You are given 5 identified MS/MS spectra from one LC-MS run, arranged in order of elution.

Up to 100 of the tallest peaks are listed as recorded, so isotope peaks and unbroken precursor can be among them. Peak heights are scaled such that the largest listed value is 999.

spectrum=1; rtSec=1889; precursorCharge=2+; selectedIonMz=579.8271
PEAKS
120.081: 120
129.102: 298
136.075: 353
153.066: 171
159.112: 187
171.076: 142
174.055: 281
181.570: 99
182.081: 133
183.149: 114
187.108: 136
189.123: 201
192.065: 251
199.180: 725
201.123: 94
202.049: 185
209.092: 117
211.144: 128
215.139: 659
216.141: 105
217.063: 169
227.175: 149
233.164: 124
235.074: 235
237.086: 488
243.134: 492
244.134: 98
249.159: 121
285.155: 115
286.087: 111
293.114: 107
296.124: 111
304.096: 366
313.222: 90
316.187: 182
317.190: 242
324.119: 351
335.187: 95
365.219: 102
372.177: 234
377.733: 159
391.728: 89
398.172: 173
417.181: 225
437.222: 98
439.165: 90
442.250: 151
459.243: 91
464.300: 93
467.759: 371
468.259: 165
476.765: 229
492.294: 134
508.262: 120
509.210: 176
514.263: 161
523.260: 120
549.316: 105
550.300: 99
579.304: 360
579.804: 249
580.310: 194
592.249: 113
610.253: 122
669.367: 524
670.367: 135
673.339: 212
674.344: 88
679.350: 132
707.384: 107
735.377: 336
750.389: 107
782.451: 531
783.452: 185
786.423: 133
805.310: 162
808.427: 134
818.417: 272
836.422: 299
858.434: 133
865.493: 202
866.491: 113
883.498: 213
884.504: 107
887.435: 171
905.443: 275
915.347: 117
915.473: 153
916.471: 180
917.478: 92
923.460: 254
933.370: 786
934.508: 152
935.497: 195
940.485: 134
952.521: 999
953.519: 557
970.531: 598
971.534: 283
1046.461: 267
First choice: KAINQGGLTSVA
Probability correct: 0.99
Also possible: none close
Modifications: none; Cleavages seen: 5 of 11; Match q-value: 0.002; Protein's organism: Homo sapiens; Order not shown by the fragments: K1-I3, N4-G7, V11-A12
Ions assigned:
952.521  b10-18
970.531  b10
953.519  b10-18 13C
782.451  b8
669.367  b7
971.534  b10 13C
476.765  b10-18^2+
883.498  b9
865.493  b9-18
189.123  y2
783.452  b8 13C
442.250  b9^2+
670.367  b7 13C
866.491  b9-18 13C
884.504  b9 13C
335.187  b7^2+
313.222  b3
391.728  b8^2+

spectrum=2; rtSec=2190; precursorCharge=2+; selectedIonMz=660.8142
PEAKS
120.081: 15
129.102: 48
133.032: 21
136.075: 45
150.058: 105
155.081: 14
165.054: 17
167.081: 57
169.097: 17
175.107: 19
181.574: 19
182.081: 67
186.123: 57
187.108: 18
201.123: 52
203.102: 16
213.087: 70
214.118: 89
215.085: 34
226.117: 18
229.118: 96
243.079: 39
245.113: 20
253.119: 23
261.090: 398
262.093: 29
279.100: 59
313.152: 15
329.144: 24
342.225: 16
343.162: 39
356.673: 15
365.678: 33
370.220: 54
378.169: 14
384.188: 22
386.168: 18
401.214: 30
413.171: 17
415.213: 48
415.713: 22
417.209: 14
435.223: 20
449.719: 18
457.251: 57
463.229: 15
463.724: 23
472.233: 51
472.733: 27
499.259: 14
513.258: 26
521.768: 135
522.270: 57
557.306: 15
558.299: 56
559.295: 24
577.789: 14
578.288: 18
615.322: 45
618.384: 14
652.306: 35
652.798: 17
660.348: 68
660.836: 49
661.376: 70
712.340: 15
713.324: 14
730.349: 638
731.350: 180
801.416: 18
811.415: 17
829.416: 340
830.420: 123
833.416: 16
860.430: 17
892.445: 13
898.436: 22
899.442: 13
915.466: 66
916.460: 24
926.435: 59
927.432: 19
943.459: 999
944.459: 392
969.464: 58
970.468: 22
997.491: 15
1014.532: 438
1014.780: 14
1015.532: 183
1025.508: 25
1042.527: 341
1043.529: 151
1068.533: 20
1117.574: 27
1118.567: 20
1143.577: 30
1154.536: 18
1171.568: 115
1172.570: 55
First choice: RNVSTGDVNVEM
Probability correct: 0.99
Also possible: none close
Modifications: none; Cleavages seen: 9 of 11; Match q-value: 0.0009; Protein's organism: Homo sapiens; Order not shown by the fragments: R1-V3
Ions assigned:
943.459  b9
730.349  b7
1014.532  a10
261.090  y2-18
944.459  b9 13C
1042.527  b10
829.416  b8
1015.532  a10 13C
731.350  b7 13C
1043.529  b10 13C
521.768  b10^2+
830.420  b8 13C
1171.568  b11
150.058  y1
229.118  int VE
214.118  int NV
915.466  a9
279.100  y2
926.435  b9-17
186.123  int NV-28
522.270  b10^2+ 13C
457.251  b4
558.299  b5
1172.570  b11 13C
370.220  b3
201.123  int VE-28
472.233  b9^2+
415.213  b8^2+
615.322  b6
343.162  int NVE
652.306  prec-17^2+
365.678  b7^2+
1143.577  a11
262.093  y2-18 13C
472.733  b9^2+ 13C
513.258  b10-17^2+
1025.508  b10-17
329.144  int DVN
463.724  b9-17^2+
415.713  b8^2+ 13C
927.432  b9-17 13C
386.168  int GDVN
187.108  int VS
801.416  a8
1154.536  b11-17
169.097  int VS-18
342.225  a3
463.229  b9-18^2+
712.340  b7-18
356.673  b7-18^2+
713.324  b7-17
378.169  y3

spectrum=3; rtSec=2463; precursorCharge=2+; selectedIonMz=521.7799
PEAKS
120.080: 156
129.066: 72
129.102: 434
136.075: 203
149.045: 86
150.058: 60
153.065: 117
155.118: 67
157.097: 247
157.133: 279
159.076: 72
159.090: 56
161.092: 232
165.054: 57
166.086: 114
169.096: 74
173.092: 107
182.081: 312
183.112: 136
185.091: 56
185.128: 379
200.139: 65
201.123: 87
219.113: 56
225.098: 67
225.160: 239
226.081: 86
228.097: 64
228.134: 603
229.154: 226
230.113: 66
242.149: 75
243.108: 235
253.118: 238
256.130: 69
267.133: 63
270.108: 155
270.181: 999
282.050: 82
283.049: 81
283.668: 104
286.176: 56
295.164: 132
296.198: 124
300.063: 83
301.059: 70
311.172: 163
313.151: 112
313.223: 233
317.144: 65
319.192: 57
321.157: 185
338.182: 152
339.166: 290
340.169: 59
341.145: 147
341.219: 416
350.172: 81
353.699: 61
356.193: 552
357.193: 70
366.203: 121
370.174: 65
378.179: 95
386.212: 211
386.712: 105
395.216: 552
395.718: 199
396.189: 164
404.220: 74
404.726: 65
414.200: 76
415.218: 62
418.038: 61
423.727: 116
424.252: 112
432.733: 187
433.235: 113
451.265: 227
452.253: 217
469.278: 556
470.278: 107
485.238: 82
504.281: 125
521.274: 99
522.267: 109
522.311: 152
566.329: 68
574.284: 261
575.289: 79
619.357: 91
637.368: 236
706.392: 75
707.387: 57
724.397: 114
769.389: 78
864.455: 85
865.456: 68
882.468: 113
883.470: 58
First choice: QNIIPASTGAA
Probability correct: 0.99
Also possible: none close
Modifications: none; Cleavages seen: 7 of 10; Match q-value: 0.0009; Order not shown by the fragments: Q1-N2, T8-G9
Ions assigned:
469.278  b4
356.193  b3
341.219  int NII
339.166  b3-17
574.284  y7
637.368  b6
243.108  b2
161.092  y2
451.265  b4-18
452.253  b4-17
338.182  b3-18
724.397  b7
882.468  b9
470.278  b4 13C
619.357  b6-18
226.081  b2-17
864.455  b9-18
485.238  int PASTGA
575.289  y7 13C
414.200  int PASTG
706.392  b7-18
357.193  b3 13C
256.130  int PAS
865.456  b9-18 13C
566.329  b5
225.098  b2-18
230.113  int TGA
317.144  int ASTG
340.169  b3-17 13C
883.470  b9 13C

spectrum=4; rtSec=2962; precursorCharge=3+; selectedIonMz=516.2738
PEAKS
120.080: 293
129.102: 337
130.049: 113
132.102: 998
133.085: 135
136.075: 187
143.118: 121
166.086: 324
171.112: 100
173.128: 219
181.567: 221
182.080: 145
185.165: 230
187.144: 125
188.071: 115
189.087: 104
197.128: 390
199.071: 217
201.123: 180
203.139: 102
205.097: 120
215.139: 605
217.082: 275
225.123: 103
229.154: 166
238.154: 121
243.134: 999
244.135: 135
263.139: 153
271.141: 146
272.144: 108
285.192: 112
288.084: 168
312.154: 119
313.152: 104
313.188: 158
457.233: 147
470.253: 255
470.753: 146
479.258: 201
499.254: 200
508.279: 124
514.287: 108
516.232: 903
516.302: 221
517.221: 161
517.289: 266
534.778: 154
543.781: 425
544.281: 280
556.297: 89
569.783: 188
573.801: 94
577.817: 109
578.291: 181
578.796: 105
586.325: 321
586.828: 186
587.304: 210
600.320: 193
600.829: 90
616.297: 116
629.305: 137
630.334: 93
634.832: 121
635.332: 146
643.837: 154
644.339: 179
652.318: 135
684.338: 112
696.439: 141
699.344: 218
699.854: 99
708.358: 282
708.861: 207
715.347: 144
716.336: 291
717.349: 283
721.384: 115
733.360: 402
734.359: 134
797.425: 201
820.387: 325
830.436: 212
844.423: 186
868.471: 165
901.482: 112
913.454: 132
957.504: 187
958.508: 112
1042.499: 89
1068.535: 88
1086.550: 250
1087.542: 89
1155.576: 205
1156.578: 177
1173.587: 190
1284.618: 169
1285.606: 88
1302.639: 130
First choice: GDSVRNSKIEISEL
Probability correct: 0.99
Also possible: none close
Modifications: none; Cleavages seen: 8 of 13; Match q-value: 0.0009; Protein's organism: Homo sapiens; Order not shown by the fragments: G1-N6
Ions assigned:
243.134  y2-18
132.102  y1
543.781  b10^2+
716.336  b7
708.358  b13^2+
544.281  b10^2+ 13C
470.253  b9-18^2+
1086.550  b10
708.861  b13^2+ 13C
479.258  b9^2+
600.320  b11^2+
957.504  b9
844.423  b8
644.339  b12^2+ 13C
534.778  b10-18^2+
643.837  b12^2+
470.753  b9-18^2+ 13C
635.332  b12-18^2+ 13C
629.305  b6
244.135  y2-18 13C
634.832  b12-18^2+
901.482  y8-17
958.508  b9 13C
1068.535  b10-18

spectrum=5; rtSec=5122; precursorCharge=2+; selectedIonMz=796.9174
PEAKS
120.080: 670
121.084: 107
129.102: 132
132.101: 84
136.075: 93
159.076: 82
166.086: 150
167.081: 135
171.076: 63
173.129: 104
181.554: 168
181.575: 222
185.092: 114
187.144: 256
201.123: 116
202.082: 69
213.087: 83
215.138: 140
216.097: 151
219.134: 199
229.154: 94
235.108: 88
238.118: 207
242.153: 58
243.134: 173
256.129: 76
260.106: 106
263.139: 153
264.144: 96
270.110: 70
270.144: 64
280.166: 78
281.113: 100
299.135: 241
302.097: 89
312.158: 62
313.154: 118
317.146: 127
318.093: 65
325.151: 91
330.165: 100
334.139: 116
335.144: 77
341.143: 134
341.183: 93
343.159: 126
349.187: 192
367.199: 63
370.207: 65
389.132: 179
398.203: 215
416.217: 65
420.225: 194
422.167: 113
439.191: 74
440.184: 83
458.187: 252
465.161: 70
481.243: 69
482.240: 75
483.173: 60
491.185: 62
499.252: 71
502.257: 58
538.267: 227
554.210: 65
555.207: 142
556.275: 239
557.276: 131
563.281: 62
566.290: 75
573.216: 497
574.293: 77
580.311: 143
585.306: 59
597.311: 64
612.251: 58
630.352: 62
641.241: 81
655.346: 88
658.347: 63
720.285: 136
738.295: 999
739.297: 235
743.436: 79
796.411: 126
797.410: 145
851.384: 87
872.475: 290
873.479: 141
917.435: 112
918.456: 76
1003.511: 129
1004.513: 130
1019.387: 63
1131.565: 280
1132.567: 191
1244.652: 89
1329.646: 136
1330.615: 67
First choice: TLTKADLEMQIESL via the M+1 peak
Probability correct: 0.99
Also possible: none close
Modifications: none; Cleavages seen: 9 of 13; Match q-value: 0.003; Protein's organism: Homo sapiens; Order not shown by the fragments: T1-L2, T3-D6
Ions assigned:
872.475  b8
1131.565  b10
187.144  a2
219.134  y2
1132.567  b10 13C
873.479  b8 13C
215.138  b2
1004.513  b9 13C
1003.511  b9
796.411  prec^2+
201.123  y2-18
330.165  y3-18
1244.652  b11
132.101  y1
743.436  b7
566.290  b10^2+
630.352  b6
502.257  b9^2+

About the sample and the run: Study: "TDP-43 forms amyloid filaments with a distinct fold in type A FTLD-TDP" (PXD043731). The analysed material came from Homo sapiens. Enzyme used for proteolysis: chymotrypsin. Which instrument and fragmentation? Orbitrap Eclipse and HCD.